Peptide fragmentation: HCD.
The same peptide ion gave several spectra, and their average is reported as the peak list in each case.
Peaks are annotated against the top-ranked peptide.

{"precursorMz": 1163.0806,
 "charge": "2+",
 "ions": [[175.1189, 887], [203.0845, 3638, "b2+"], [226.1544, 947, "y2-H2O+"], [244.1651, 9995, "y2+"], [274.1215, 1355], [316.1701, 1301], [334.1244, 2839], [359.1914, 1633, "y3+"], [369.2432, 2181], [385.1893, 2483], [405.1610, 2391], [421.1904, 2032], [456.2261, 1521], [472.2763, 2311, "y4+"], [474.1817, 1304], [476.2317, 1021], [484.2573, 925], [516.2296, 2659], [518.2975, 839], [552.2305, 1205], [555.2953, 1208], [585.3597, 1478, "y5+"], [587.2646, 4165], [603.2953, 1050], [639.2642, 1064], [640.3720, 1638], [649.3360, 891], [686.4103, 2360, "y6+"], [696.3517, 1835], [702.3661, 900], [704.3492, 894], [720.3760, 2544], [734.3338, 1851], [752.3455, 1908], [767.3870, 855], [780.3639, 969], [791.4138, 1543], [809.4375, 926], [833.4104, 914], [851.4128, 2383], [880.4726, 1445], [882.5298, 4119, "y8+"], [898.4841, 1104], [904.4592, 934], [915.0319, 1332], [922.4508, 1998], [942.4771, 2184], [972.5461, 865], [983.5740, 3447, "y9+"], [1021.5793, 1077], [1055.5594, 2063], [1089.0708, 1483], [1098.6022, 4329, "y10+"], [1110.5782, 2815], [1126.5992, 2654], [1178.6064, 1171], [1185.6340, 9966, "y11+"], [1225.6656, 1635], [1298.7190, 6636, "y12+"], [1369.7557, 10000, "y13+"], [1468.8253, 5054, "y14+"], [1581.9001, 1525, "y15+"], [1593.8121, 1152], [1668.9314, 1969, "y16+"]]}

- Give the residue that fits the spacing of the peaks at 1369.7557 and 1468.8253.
  The gap is 99.0696, which matches valine (V), residue mass 99.0684.

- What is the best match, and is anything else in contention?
  MAM(+15.99)C(+57.02)FSLVALSDTPVTILDPK
Certainty: good
Lower-ranked matches: none in contention